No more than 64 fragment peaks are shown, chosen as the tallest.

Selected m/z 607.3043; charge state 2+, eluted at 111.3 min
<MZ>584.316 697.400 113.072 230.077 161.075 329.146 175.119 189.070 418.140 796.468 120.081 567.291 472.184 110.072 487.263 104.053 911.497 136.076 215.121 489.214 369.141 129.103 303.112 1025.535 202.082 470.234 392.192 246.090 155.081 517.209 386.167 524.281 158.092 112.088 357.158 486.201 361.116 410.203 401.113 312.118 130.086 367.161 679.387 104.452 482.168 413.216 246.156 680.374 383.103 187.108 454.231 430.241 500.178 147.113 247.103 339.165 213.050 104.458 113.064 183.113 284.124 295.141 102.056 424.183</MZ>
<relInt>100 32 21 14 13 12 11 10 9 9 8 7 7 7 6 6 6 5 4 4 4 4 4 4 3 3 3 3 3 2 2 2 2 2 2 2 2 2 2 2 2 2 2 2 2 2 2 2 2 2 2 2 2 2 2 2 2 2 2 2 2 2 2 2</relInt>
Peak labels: 104.053 imm(M) | 112.088 imm(R-NH3) | 155.081 internal PG | 158.092 y1-NH3 | 161.075 a2 | 175.119 y1 | 189.070 b2 | 202.082 internal ND-CO | 230.077 internal ND | 246.090 internal MN | 246.156 y2 | 303.112 b3 | 329.146 internal NDV | 339.165 internal PGPS | 361.116 internal MND | 401.113 b4-NH3 | 410.203 internal PGPSA | 413.216 y4-NH3 | 418.140 b4 | 430.241 y4 | 470.234 y5-NH3 | 487.263 y5 | 489.214 a5 | 500.178 b5-NH3 | 517.209 b5 | 567.291 y6-NH3 | 584.316 y6 | 679.387 y7-H2O | 680.374 y7-NH3 | 697.400 y7 | 796.468 y8 | 911.497 y9 | 1025.535 y10
Call: GMNDVLPGPSAR
Match confidence: confident
Chemical formula: C50H84N16O17S
Calculated mass: 1212.5921 Da
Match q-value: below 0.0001
Source protein: Histidine--tRNA ligase (hisS, Q7WHN1)
Position in protein: 13-24

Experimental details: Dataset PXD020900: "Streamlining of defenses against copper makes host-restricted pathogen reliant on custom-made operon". Sample from Bordetella bronchiseptica. Experimental condition: material: cells; medium: Stainer-Scholte medium. Digestion of the proteins employed trypsin. The spectra were recorded on Q Exactive.